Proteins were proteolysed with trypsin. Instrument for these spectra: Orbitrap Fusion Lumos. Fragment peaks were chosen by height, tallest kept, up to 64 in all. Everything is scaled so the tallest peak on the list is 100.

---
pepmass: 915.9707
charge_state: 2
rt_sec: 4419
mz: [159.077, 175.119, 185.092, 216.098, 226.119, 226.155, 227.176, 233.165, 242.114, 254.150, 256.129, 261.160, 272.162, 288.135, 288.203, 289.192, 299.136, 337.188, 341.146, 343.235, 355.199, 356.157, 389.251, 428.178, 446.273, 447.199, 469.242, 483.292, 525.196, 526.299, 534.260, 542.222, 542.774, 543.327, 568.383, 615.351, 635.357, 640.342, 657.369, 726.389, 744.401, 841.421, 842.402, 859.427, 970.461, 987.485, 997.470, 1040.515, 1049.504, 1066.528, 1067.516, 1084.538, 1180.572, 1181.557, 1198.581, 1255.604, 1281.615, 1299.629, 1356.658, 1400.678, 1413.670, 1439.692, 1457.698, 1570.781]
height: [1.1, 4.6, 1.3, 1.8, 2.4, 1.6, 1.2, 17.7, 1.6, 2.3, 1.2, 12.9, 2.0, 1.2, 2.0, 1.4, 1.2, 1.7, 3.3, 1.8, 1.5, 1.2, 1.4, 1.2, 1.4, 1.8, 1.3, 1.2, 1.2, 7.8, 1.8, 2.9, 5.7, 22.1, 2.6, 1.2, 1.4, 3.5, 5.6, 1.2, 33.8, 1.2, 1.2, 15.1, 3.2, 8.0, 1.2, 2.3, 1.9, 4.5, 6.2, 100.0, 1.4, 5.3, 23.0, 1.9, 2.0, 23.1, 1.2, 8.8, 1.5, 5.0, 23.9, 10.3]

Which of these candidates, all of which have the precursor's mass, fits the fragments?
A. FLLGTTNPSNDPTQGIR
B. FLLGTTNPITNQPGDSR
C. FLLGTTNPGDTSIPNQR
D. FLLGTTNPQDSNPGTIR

It is D, FLLGTTNPQDSNPGTIR. In terms of matched b and y ions, the counts are 11 for A, 10 for B, 10 for C and 17 for D.

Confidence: 99%
Labelled peaks: 159.077 -> internal-GT, 175.119 -> y1, 216.098 -> internal-TN, 226.119 -> internal-PQ, 227.176 -> internal-LL, 233.165 -> a2, 254.150 -> internal-LGT-H2O, 256.129 -> internal-PGT, 261.160 -> b2, 272.162 -> internal-LGT, 288.203 -> y2, 299.136 -> internal-SNP, 341.146 -> internal-PQD, 356.157 -> internal-SNPG, 389.251 -> y3, 428.178 -> internal-PQDS, 446.273 -> y4, 526.299 -> y5-NH3, 534.260 -> y10-NH3(2+), 542.222 -> internal-PQDSN, 542.774 -> y10(2+), 543.327 -> y5, 615.351 -> b6-H2O, 640.342 -> y6-NH3, 657.369 -> y6, 726.389 -> y7-H2O, 744.401 -> y7, 841.421 -> y8-H2O, 842.402 -> y8-NH3, 859.427 -> y8, 970.461 -> y9-NH3, 987.485 -> y9, 1066.528 -> y10-H2O, 1067.516 -> y10-NH3, 1084.538 -> y10, 1180.572 -> y11-H2O, 1181.557 -> y11-NH3, 1198.581 -> y11, 1281.615 -> y12-H2O, 1299.629 -> y12, 1400.678 -> y13, 1439.692 -> y14-H2O, 1457.698 -> y14, 1570.781 -> y15